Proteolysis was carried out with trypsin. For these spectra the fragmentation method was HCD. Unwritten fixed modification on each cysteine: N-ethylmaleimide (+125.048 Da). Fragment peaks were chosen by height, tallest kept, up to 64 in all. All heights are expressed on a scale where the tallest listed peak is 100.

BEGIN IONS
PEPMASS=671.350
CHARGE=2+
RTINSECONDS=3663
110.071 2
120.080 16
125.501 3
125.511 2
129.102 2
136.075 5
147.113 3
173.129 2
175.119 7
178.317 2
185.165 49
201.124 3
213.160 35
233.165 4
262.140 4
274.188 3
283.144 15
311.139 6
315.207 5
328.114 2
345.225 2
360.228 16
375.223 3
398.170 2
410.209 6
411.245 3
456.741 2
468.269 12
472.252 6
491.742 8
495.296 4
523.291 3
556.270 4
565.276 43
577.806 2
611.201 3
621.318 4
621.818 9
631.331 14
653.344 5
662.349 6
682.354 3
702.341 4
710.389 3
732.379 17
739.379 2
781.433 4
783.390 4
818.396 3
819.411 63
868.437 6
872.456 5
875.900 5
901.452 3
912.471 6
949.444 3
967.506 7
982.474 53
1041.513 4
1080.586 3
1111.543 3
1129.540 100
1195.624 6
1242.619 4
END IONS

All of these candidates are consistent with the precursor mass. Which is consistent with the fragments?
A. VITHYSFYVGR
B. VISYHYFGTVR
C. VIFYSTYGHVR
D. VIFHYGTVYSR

Selected: C, VIFYSTYGHVR.

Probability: 99%
Fragment matches: 110.071 -> imm. H; 120.080 -> imm. F; 136.075 -> imm. Y; 175.119 -> y1; 185.165 -> a2; 213.160 -> b2; 274.188 -> y2; 283.144 -> int(FY-CO); 311.139 -> int(FY); 360.228 -> b3; 398.170 -> int(FYS); 410.209 -> y7^2; 411.245 -> y3; 468.269 -> y4; 491.742 -> y8^2; 495.296 -> a4; 523.291 -> b4; 556.270 -> y9-H2O^2; 565.276 -> y9^2; 621.818 -> y10^2; 631.331 -> y5; 662.349 -> parent-H2O^2; 732.379 -> y6; 819.411 -> y7; 982.474 -> y8; 1129.540 -> y9; 1242.619 -> y10